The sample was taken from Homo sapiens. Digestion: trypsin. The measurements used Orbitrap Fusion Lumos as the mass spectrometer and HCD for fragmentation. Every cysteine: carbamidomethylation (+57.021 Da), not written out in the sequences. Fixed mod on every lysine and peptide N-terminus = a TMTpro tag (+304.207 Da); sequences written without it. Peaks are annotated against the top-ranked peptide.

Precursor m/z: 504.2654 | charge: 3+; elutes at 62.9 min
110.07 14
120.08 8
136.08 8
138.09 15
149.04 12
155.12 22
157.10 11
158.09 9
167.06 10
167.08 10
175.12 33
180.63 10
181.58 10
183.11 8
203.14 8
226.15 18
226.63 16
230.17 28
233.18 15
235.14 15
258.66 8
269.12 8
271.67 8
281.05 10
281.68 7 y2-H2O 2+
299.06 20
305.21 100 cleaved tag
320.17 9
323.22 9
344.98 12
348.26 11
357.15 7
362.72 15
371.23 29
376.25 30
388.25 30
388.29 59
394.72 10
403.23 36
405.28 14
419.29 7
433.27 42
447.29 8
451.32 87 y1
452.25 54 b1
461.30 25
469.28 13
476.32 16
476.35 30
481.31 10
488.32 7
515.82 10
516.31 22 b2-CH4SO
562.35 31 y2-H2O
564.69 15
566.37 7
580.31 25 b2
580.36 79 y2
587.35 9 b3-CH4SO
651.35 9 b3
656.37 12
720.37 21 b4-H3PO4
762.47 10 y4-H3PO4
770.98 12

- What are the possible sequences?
  M[+15.9949]QAS[+79.9663]IEK
Match probability: 99%

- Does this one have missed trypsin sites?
  None.

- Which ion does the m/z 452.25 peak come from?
  Ion: b1. m/z: 452.25. Corresponds to the first residue (M), charge 1+.

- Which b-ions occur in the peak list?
  b1, b2 and b3.

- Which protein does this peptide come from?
  Nucleophosmin (NPM1, P06748), residues 251 to 257.